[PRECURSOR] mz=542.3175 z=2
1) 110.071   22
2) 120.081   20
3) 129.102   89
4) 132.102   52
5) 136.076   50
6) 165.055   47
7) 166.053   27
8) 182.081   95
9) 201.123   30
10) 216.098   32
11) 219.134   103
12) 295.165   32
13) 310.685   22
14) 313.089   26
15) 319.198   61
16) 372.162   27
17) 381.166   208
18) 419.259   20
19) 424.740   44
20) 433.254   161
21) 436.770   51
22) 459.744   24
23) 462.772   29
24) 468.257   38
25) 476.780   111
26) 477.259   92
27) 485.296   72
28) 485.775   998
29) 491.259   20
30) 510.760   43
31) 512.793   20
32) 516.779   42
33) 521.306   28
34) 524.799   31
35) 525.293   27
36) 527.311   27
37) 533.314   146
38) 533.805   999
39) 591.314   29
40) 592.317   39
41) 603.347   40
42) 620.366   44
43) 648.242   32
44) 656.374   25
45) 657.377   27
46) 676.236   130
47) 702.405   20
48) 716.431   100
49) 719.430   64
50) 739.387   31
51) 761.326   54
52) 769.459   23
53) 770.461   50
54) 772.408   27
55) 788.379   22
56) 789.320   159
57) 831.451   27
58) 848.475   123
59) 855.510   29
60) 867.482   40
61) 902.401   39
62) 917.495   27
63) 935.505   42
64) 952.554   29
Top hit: NPRIRVESL
How sure: 0.99
PTMs: none
Chemical formula: C46H82N16O14
Calculated monoisotopic mass: 1082.6196 Da
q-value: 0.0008
Protein: ATP-dependent RNA helicase DHX15 (DHX15, O43143)
Residues: 448-456
Species: Homo sapiens
Measured neutral mass: 1082.620 Da
Matched peaks: 132.102 [y1], 219.134 [y2], 603.347 [y5], 716.431 [y6], 436.770 [y7++], 485.296 [y8++], 319.198 [b5++], 433.254 [b7++], 201.123 [y2-H2O], 855.510 [y7-NH3], 952.554 [y8-NH3], 476.780 [y8-NH3++], 620.366 [b5-NH3], 310.685 [b5-NH3++], 719.430 [b6-NH3], 848.475 [b7-NH3], 424.740 [b7-NH3++], 935.505 [b8-NH3], 468.257 [b8-NH3++], 533.314 [precursor-H2O++], 533.805 [precursor-NH3++]

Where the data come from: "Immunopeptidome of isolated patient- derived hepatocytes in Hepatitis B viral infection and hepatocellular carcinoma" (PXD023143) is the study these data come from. The sample originates from Homo sapiens. Sample details: extract: HLA-I bound peptides (immunoprecipitation). The samples were not digested with a protease. How were the spectra acquired? On Orbitrap Fusion Lumos, using HCD.